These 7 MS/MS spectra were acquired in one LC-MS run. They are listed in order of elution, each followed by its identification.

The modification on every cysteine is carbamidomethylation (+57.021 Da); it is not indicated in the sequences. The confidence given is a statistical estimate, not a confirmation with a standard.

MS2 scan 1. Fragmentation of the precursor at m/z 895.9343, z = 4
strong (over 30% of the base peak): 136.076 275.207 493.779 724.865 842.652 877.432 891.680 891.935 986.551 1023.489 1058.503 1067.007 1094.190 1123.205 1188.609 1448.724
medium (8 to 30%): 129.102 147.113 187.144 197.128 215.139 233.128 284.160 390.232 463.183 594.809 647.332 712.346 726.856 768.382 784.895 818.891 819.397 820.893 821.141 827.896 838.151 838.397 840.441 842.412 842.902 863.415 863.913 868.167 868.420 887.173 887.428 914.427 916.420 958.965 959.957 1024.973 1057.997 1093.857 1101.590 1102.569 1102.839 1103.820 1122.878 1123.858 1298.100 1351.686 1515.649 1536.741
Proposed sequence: ITSPDKPRPMPMDTSVYESPYSDPEELKDKK
Probability correct: 0.99
Alternative assignments: none found
PTMs: none
Annotation:
y1-H2O: 129.102
Y immonium: 136.076
y1: 147.113
a2: 187.144
b2-H2O: 197.128
b2: 215.139
y2: 275.207
b3-H2O: 284.160
y3: 390.232
int PYSD: 463.183
y8++: 493.779
y10++: 594.809
int PEELKD: 712.346
y12++: 724.865
y13++: 768.382
b15-H2O++: 818.891
b15-H2O++ isotope: 819.397
b15++: 827.896
b16-H2O++: 868.420
b16++: 877.432
precursor-NH3++++: 891.680
precursor-NH3++++ isotope: 891.935
y15++: 914.427
b17++: 958.965
y8: 986.551
b18++: 1023.489
y18++: 1057.997
y18++ isotope: 1058.503
b19++: 1067.007
y28+++: 1093.857
y28+++ isotope: 1094.190
b29+++: 1102.839
y29+++: 1122.878
y29+++ isotope: 1123.205
y10: 1188.609
b23++: 1298.100
b12: 1351.686
y12: 1448.724

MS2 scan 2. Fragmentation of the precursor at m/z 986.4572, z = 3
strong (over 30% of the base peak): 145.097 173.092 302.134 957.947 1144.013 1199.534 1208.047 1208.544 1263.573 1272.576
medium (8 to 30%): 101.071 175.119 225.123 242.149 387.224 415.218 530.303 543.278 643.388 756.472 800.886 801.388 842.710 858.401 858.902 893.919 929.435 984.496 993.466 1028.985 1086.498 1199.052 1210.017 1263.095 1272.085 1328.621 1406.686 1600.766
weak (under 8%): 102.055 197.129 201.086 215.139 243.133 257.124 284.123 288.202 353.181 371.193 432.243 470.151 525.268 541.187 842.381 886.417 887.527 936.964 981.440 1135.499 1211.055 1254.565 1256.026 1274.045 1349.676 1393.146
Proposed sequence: TAELQQDDAAGAADGHGSSCQMLLNQLR
Probability correct: 0.99
Alternative assignments: none found
PTMs: only the fixed ones
Annotation:
Q immonium: 101.071
E immonium: 102.055
a2: 145.097
b2: 173.092
y1: 175.119
int AE: 201.086
int EL-CO: 215.139
int EL-H2O: 225.123
int LQ: 242.149
int EL: 243.133
int QQ: 257.124
b3-H2O: 284.123
y2: 288.202
b3: 302.134
int ELQ-H2O: 353.181
int ELQ: 371.193
a4: 387.224
b4: 415.218
b5-H2O: 525.268
y4: 530.303
b5: 543.278
y5: 643.388
y6: 756.472
y14++: 800.886
y14++ isotope: 801.388
y15++: 858.401
y15++ isotope: 858.902
y16++: 893.919
y17++: 929.435
y18++: 957.947
y19++: 993.466
y20++: 1028.985
y21++: 1086.498
y22-NH3++: 1135.499
y22++: 1144.013
y23-NH3++: 1199.534
y23++: 1208.047
y23++ isotope: 1208.544
y25++: 1328.621
y11: 1349.676
y26++: 1393.146
y12: 1406.686
y14: 1600.766

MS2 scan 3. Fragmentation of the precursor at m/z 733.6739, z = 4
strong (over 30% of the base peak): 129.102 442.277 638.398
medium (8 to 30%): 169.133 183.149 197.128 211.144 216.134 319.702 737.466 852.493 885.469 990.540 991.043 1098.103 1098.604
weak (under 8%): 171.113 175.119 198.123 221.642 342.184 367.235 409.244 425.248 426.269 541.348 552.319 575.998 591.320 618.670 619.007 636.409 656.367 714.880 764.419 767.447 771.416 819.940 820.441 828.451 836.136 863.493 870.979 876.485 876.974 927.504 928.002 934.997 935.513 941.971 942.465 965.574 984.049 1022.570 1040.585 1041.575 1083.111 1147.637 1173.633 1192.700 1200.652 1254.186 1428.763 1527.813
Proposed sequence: SKPIPIMPASPQKGHAVNLLDVPVPVAR
Probability correct: 0.99
Alternative assignments: none found
PTMs: none
Annotation:
int VP-CO: 169.133
int AV: 171.113
y1: 175.119
int PI-CO: 183.149
int VP: 197.128
b2-H2O: 198.123
int PI: 211.144
b2: 216.134
y4++: 221.642
y6++: 319.702
int PIM: 342.184
int VPVA: 367.235
b4-NH3: 409.244
y4-NH3: 425.248
b4: 426.269
y4: 442.277
y5: 541.348
int PIPIM: 552.319
b18+++: 618.670
b18+++ isotope: 619.007
b6: 636.409
y6: 638.398
b19+++: 656.367
y7: 737.466
b7: 767.447
y24+++: 836.136
y8: 852.493
b18++: 927.504
b18++ isotope: 928.002
y9: 965.574
b19++: 984.049
b10: 1022.570
b20++: 1040.585
y21++: 1083.111
b21++: 1098.103
b21++ isotope: 1098.604
b22++: 1147.637
y11: 1192.700

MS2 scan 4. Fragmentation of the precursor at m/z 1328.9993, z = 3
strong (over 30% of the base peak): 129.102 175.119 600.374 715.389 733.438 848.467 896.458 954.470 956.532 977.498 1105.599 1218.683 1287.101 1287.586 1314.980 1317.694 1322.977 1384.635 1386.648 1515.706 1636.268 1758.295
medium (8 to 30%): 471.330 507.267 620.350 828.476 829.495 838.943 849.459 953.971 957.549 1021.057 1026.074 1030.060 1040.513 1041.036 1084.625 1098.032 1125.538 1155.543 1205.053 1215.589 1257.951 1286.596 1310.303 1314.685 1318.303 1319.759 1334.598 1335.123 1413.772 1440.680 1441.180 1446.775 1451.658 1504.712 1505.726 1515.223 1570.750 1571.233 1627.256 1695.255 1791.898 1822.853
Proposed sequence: TLKKEDIQKETVYCLNDDDETEVLKEDIIQGFR
Probability correct: 0.99
Alternative assignments: none found
PTMs: only the fixed ones
Annotation:
y1: 175.119
b4: 471.330
y4: 507.267
b5: 600.374
y5: 620.350
b6: 715.389
y6: 733.438
b7: 828.476
y14++: 838.943
y7: 848.467
y15++: 896.458
y16++: 953.971
y16++ isotope: 954.470
b8: 956.532
y8: 977.498
b9: 1084.625
y9: 1105.599
y20++: 1205.053
y10: 1218.683
y21++: 1286.596
y21++ isotope: 1287.101
precursor-H2O+++: 1322.977
b22++: 1334.598
y23++: 1386.648
b12: 1413.772
b24++: 1440.680
b24++ isotope: 1441.180
y12: 1446.775
b25++: 1504.712
y25++: 1515.223
y26-NH3++: 1570.750
y27-NH3++: 1627.256
y15: 1791.898

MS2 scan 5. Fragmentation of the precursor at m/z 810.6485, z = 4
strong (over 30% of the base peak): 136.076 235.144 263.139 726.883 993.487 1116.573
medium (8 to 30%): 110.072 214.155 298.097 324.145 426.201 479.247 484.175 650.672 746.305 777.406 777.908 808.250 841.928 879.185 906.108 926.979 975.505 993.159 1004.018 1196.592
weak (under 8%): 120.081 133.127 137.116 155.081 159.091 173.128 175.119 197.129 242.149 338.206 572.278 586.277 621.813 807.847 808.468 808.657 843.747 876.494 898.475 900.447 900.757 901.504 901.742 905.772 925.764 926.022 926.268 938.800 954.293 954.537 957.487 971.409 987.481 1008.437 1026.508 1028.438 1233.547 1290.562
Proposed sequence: YVYVWHCPQGPGLETPLVADTSGAYFRR
Probability correct: 0.99
Alternative assignments: none found
PTMs: only the fixed ones
Annotation:
H immonium: 110.072
F immonium: 120.081
Y immonium: 136.076
int GP: 155.081
W immonium: 159.091
y1: 175.119
a2: 235.144
b2: 263.139
int HC: 298.097
int WH: 324.145
b3: 426.201
y8++: 479.247
int WHC: 484.175
y10++: 572.278
int YVWH: 586.277
y11++: 621.813
y18+++: 650.672
y13++: 726.883
y14++: 777.406
y14++ isotope: 777.908
y15++: 841.928
y23+++: 843.747
y16++: 898.475
y24+++: 905.772
y24+++ isotope: 906.108
y17++: 926.979
y25+++: 938.800
y8: 957.487
y18++: 975.505
y26+++: 993.159
y26+++ isotope: 993.487
y19++: 1004.018
b7: 1008.437
y21++: 1116.573
y22++: 1196.592
b9: 1233.547
b10: 1290.562

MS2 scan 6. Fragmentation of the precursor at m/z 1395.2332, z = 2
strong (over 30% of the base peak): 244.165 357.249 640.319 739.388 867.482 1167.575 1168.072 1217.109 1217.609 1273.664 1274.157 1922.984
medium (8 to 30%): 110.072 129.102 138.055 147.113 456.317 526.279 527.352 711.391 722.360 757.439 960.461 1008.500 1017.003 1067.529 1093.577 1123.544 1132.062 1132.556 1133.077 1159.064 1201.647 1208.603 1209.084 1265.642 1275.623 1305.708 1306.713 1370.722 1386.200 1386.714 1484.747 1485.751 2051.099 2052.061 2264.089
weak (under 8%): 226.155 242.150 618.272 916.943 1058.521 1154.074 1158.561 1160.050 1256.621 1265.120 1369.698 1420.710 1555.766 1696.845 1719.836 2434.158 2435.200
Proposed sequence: IQFHNVKPEYLDAYNSLTEAVLPK
Probability correct: 0.99
Alternative assignments: none found
PTMs: none
Annotation:
H immonium: 110.072
y1-H2O: 129.102
y1: 147.113
y2-H2O: 226.155
b2: 242.150
y2: 244.165
y3: 357.249
y4: 456.317
b4: 526.279
y5: 527.352
int PEYLD: 618.272
b5: 640.319
a6: 711.391
b6-NH3: 722.360
b6: 739.388
y7: 757.439
b7: 867.482
b15++: 916.943
b16++: 960.461
b17-NH3++: 1008.500
b17++: 1017.003
b18-H2O++: 1058.521
b18++: 1067.529
b9: 1093.577
b19-NH3++: 1123.544
b19++: 1132.062
b19++ isotope: 1132.556
b20-H2O++: 1158.561
b20-NH3++: 1159.064
b20++: 1167.575
b20++ isotope: 1168.072
b21-NH3++: 1208.603
b21++: 1217.109
b21++ isotope: 1217.609
b10: 1256.621
b22-NH3++: 1265.120
y22-H2O++: 1265.642
b22++: 1273.664
b22++ isotope: 1274.157
y12: 1305.708
y12 isotope: 1306.713
precursor-H2O++: 1386.200
precursor-NH3++: 1386.714
y13: 1420.710
b12: 1484.747
b12 isotope: 1485.751
b13: 1555.766
y17: 1922.984
y18: 2051.099

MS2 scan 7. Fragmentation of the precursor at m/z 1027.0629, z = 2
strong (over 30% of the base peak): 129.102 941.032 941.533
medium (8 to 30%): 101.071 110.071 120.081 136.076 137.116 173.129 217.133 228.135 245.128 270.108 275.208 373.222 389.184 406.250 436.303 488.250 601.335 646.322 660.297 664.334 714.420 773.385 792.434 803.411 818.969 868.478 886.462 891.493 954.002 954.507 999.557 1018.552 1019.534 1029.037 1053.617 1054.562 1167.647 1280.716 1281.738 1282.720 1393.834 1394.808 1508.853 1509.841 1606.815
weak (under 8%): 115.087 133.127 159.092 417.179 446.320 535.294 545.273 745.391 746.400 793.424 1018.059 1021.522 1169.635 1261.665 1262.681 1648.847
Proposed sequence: GDPFKDIILYVKEEMKK
Probability correct: 0.90
Alternative assignments: none found
PTMs: none
Annotation:
F immonium: 120.081
y1-H2O: 129.102
Y immonium: 136.076
int PF-CO: 217.133
int PF: 245.128
b3: 270.108
y2: 275.208
int PFK: 373.222
a4: 389.184
y3: 406.250
b4: 417.179
int DPFK: 488.250
y4: 535.294
b5: 545.273
int PFKDI: 601.335
y5-H2O: 646.322
b6: 660.297
y5: 664.334
int PFKDII: 714.420
a7: 745.391
y12-NH3++: 746.400
b7: 773.385
y6: 792.434
y13++: 818.969
b8: 886.462
y7: 891.493
y15++: 941.032
y15++ isotope: 941.533
b16++: 954.002
b16++ isotope: 954.507
b9: 999.557
precursor-H2O++: 1018.059
precursor-NH3++: 1018.552
y8: 1054.562
y9: 1167.647
b11: 1261.665
y10: 1280.716
y11: 1393.834
y12: 1508.853

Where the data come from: Origin (species): Homo sapiens. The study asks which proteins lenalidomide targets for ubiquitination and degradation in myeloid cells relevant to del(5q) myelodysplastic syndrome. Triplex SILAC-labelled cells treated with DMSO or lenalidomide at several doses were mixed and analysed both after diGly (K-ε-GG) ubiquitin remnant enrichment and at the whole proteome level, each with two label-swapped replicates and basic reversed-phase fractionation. The sample: extract: whole proteome; method: triplex SILAC (light/medium/heavy), basic reversed-phase fractionation, Q Exactive; silac mix: light DMSO, medium lenalidomide 1 uM, heavy lenalidomide 10 uM; fraction: 01. The digest was prepared with trypsin. Fragment ions were generated by HCD.